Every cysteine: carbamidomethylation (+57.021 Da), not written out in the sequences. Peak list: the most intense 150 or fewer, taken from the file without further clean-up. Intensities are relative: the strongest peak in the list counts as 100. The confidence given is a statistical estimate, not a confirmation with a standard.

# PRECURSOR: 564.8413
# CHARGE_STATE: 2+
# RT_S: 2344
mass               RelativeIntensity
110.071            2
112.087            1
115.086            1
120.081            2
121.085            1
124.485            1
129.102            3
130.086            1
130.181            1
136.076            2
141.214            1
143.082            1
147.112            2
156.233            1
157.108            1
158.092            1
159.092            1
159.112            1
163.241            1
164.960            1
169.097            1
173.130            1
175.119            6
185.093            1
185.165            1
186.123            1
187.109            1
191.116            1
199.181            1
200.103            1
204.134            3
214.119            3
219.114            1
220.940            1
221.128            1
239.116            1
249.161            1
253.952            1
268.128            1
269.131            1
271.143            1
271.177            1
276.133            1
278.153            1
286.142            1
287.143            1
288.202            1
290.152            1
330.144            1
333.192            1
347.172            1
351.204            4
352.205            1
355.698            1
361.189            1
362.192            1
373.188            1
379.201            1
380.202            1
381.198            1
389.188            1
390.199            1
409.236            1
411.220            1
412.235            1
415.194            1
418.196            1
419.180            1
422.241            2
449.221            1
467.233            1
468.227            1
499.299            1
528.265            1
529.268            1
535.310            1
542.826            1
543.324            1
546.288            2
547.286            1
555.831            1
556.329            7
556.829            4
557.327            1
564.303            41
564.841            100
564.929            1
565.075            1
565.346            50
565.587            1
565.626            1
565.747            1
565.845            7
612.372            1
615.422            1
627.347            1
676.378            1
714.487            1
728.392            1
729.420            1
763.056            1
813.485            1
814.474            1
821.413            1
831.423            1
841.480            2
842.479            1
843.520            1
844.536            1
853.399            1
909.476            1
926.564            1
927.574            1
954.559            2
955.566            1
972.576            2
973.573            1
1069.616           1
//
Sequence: REEVITLIR
Estimated confidence: high, 99%
Competing matches: -
Modifications: none
Formula: C49H89N15O15
Error: +1.6 ppm
Explained intensity: 63%
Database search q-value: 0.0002
Species: Mus musculus
Neutral mass: 1127.668 Da
Stretches of unproven order: none
Annotation: {"112.087": "R-NH3 immonium", "157.108": "y1-H2O+", "158.092": "y1-NH3+", "175.119": "y1+", "271.177": "y2-NH3+", "288.202": "y2+", "355.698": "b6-H2O++", "412.235": "b7-H2O++", "415.194": "b3+", "555.831": "parent-H2O++", "556.329": "parent-NH3++", "556.829": "parent-NH3++ isotope", "557.327": "parent-NH3++ 2nd isotope", "564.841": "parent++", "565.346": "parent++ isotope", "615.422": "y5+", "627.347": "b5+", "714.487": "y6+", "728.392": "b6+", "813.485": "a7+", "841.480": "b7+", "842.479": "b7+ isotope", "843.520": "y7+", "926.564": "a8+", "927.574": "a8+ isotope", "954.559": "b8+", "955.566": "b8+ isotope", "972.576": "y8+", "973.573": "y8+ isotope"}

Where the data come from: The specimen is from Mus musculus. The study asks how loss of TNFα in muscle affects myoblast differentiation and which proteins in the TNFα pathway change. Primary myoblasts from floxed control and TNFα conditional knockout mice were differentiated for 2 days, and their nuclear and cytoplasmic proteins were profiled separately. Conditions of this sample: material: primary myoblasts; genotype: floxed control (Tnf flox); time: 2 days differentiation; extract: cytoplasmic protein fraction. Cleaved with trypsin. Note that the data were acquired on Orbitrap Exploris 480 with HCD fragmentation.